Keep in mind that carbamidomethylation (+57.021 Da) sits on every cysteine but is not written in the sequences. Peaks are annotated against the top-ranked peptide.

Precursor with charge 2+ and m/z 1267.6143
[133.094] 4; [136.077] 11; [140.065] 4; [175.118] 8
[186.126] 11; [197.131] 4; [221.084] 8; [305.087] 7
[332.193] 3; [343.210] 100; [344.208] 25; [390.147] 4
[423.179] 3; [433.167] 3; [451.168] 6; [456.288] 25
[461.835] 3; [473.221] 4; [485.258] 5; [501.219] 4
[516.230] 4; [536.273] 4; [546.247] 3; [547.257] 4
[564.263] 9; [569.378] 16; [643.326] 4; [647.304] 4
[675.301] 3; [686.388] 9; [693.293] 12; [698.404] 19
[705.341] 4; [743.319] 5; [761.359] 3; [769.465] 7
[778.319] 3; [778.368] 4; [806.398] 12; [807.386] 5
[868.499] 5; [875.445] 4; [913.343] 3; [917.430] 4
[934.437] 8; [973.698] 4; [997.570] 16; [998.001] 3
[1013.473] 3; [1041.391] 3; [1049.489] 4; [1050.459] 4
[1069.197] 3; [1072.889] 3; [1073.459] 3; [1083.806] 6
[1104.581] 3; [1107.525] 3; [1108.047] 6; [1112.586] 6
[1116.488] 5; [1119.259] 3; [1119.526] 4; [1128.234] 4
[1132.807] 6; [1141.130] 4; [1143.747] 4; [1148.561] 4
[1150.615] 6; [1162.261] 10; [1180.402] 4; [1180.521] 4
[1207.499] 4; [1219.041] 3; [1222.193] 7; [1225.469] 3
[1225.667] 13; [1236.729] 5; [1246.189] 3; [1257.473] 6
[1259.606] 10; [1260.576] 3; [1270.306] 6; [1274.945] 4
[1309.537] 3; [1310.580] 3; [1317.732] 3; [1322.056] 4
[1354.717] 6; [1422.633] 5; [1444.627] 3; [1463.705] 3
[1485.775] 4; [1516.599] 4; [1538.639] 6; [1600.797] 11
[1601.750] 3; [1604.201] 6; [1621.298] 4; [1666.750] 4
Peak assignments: imm. Y = 136.077; y1 = 175.118; y3 = 343.210; y4 = 456.288; internal TLEE = 473.221; internal LEEL = 485.258; a5 = 536.273; b5-H2O = 546.247; b5 = 564.263; y5 = 569.378; b6-H2O = 675.301; y7 = 769.465; b7 = 806.398; b8-NH3 = 917.430; b8 = 934.437; y9 = 997.570; b9 = 1049.489; y10 = 1112.586; y20-H2O++ = 1148.561; b10 = 1180.521; y11 = 1225.667; b11 = 1309.537; y12 = 1354.717; b12 = 1422.633; y13 = 1485.775; y14 = 1600.797
Putative IDs:
#1 GYTLEELQDMELDEVAELLPAR - 0.99
Mass error: -4.6 ppm; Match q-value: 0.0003; Protein match: Small ribosomal subunit protein uS19 (rps19, I3R7Q5); Residues: 17-38; Protein's organism: Haloferax mediterranei; Residues whose order the peaks leave open: G1-E5, E6-L7, E14-V15, A16-E17, P20-A21

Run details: The sample was obtained from Haloferax mediterranei ATCC 33500. Experimental condition: strain: R-4 (ATCC 33500); material: membrane fraction (detergent micelles); genotype: wild type; treatment: anaerobic with 50 mM nitrate (denitrifying); time: 6 days anaerobic incubation; medium: 20% salt water with 0.5% yeast extract; extract: Triton X-100 solubilised membrane proteins; method: reversed-phase peptide LC, positive ESI QTOF, Auto MS/MS. Cleavage enzyme: trypsin. How were the ions fragmented? By CID.